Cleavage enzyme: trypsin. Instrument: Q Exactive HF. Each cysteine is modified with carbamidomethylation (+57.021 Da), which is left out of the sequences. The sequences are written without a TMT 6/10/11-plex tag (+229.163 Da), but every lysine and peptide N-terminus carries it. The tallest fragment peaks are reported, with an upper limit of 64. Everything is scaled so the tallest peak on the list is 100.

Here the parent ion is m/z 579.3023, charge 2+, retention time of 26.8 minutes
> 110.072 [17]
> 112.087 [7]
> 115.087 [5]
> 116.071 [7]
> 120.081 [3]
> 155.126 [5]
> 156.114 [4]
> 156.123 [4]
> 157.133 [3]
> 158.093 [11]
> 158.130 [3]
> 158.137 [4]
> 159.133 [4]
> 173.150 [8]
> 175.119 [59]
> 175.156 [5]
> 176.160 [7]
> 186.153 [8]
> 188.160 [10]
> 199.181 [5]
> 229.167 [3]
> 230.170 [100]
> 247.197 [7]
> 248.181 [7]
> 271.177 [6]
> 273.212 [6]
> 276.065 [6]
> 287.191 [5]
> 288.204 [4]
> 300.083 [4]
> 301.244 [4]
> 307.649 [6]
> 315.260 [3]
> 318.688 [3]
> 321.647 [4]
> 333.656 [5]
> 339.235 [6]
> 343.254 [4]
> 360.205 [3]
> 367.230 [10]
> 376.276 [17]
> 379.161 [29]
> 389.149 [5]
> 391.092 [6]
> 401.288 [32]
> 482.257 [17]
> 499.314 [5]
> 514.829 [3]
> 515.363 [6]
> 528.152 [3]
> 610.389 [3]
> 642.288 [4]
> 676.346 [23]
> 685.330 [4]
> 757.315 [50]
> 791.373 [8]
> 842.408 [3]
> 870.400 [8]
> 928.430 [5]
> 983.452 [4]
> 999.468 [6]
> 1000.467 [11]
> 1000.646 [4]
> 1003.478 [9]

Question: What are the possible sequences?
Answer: HDCDLLR (prob. 0.99)

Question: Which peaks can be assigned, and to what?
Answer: 175.119 [y1] | 288.204 [y2] | 401.288 [y3] | 676.346 [y5] | 791.373 [y6] | 367.230 [b1] | 482.257 [b2] | 642.288 [b3] | 757.315 [b4] | 379.161 [b4(2+)] | 870.400 [b5] | 158.093 [y1-NH3] | 271.177 [y2-NH3] | 339.235 [a1] | 842.408 [a5] | 276.065 [DC internal] | 389.149 [CDL internal] | 391.092 [DCD internal] | 110.072 [H immonium] | 112.087 [R-NH3 immonium] | 230.170 [intact tag]